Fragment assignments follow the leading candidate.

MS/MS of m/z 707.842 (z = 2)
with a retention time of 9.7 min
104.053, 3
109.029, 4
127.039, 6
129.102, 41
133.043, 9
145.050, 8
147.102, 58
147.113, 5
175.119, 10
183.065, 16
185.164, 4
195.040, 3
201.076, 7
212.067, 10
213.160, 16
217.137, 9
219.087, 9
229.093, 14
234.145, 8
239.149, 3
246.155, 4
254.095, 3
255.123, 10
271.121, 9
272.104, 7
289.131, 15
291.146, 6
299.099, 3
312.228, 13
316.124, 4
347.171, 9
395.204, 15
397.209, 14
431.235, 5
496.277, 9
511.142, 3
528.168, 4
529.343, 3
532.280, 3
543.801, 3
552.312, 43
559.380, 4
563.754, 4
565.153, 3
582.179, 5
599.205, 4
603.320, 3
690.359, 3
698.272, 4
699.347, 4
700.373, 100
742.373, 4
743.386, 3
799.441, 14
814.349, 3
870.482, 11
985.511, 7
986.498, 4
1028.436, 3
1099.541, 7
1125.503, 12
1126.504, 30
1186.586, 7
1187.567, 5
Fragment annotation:
175.119,y1 +R
431.235,y5
532.280,y6 +T
603.320,y7 +A
700.373,y8 +P
799.441,y9 +V
870.482,y10 +A
985.511,y11 +D
1099.541,y12 +N
1186.586,y13 +S
229.093,b2 +NN
316.124,b3 +S
1126.504,b12
212.067,b2-17
299.099,b3-17
528.168,b5-17
599.205,b6-17
698.272,b7-17
Likeliest peptide: NNSNDAVPATAAGGR
P(correct): 0.99
Other contenders: -
Modified residues: none
Calculated mass: 1413.6597 Da
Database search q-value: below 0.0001
Protein's organism: Chlamydomonas reinhardtii
Neutral mass: 1413.669 Da
Stretches of unproven order: none

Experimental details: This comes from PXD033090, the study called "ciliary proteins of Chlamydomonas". The sample material stems from Chlamydomonas reinhardtii. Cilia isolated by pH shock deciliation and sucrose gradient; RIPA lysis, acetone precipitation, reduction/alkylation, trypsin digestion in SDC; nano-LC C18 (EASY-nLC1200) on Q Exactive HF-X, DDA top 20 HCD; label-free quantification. Conditions of this sample: strain: 21gr (CC-1690, mt+); genotype: wild type; material: cilia. Proteolytic enzyme: trypsin. The method of fragmentation was HCD.